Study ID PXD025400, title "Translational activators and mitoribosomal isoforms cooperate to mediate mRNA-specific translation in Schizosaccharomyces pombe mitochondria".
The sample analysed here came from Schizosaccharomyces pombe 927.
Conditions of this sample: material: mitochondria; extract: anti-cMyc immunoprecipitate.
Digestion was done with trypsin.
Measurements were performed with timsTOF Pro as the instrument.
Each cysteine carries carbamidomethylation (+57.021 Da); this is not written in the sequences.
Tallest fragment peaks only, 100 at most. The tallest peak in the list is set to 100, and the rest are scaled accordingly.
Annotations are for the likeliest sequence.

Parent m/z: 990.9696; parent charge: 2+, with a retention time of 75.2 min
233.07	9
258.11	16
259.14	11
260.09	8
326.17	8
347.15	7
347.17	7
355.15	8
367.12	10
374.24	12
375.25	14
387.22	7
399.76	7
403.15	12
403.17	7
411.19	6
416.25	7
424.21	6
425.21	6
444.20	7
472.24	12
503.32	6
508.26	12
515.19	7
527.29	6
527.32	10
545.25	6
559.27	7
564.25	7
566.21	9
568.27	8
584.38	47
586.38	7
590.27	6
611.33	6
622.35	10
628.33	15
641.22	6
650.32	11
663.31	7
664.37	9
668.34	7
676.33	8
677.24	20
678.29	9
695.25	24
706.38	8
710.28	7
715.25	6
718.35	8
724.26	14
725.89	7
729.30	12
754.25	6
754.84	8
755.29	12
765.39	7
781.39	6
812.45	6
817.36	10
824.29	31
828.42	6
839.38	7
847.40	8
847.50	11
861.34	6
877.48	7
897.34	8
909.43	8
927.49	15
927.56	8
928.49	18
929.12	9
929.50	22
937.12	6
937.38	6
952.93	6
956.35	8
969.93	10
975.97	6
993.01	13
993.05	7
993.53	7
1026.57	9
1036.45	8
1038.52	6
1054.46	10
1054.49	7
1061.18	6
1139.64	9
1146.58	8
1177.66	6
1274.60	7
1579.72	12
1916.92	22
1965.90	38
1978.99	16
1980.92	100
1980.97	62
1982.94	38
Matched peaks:
y3 +LNK: 374.24
y5 +PL: 584.38
y7 +NN: 812.45
y8 +D: 927.49
y9 +V: 1026.57
y10 +I: 1139.64
y14(2+): 847.40
b4: 403.15
b6 +EY: 695.25
b9 +M(+15.99)IV: 1054.46
y13-17(2+): 781.39
b6-18: 677.24
b7-18: 824.29
b9-18: 1036.45
parent: 1980.92
Proposed sequence: EASDEYM(+15.99)IVDNNPLLNK (very high)
Modifications: oxidation on M7
Molecular formula: C84H133N21O32S
Calculated monoisotopic mass: 1979.9146 Da
Precursor mass error: +5.1 ppm
Backbone bonds with an ion: 9 of 16
Protein match: Transport protein particle subunit trs31 (trs31, Q9P7N9)
Location: 127-143
Stretches of unproven order: E1-S3, E5-Y6, P13-L14, L15-K17